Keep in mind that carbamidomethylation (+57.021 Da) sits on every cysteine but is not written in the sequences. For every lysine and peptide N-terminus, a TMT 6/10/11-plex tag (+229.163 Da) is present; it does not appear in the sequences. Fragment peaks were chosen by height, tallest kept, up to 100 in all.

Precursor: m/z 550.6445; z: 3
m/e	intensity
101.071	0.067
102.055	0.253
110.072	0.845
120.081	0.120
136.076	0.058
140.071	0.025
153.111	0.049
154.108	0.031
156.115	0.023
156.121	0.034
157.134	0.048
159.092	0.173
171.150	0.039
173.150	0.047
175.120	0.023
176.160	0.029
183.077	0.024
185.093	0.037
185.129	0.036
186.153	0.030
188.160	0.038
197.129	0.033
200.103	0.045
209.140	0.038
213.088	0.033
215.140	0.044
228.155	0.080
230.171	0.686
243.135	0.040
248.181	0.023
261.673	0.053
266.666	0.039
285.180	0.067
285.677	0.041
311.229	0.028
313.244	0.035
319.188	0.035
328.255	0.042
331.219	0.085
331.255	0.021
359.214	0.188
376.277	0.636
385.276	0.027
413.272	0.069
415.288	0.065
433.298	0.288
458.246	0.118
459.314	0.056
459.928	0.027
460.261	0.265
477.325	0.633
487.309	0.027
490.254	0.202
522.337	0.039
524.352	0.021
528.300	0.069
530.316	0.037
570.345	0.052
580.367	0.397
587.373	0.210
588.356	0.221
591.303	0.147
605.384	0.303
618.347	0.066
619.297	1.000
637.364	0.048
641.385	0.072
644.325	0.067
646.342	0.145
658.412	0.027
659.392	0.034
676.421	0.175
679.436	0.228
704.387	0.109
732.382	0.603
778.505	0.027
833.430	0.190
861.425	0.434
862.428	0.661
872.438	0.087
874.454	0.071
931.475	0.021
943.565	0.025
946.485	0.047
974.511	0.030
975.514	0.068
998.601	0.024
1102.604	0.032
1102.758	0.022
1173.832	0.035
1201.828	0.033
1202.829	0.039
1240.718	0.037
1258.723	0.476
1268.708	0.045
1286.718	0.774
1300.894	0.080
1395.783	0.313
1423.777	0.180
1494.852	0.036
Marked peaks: 376.277 -> y1; 477.325 -> y2; 605.384 -> y3; 676.421 -> y4; 359.214 -> b1; 490.254 -> b2; 619.297 -> b3; 732.382 -> b4; 861.425 -> b5; 974.511 -> b6; 459.314 -> y2-H2O; 587.373 -> y3-H2O; 588.356 -> y3-NH3; 658.412 -> y4-H2O; 659.392 -> y4-NH3; 331.219 -> a1; 591.303 -> a3; 704.387 -> a4; 833.430 -> a5; 101.071 -> Q immonium; 102.055 -> E immonium; 230.171 -> tag ion
Putative IDs:
* EMELELAQTK (confidence 99%)
PTMs: only the fixed ones
Elemental formula: C66[13C]8H126N14[15N]2O23S
Share of listed intensity explained: 45%
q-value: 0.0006
Precursor neutral mass: 1648.912 Da

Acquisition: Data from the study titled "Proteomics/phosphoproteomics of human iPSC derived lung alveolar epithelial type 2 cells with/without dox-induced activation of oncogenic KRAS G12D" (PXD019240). Organism: Homo sapiens. Protein digestion was performed with trypsin. The peptides were measured on Q Exactive HF-X. The peak lists were processed by MaxQuant, which moves fragments of known charge to their 1+ m/z.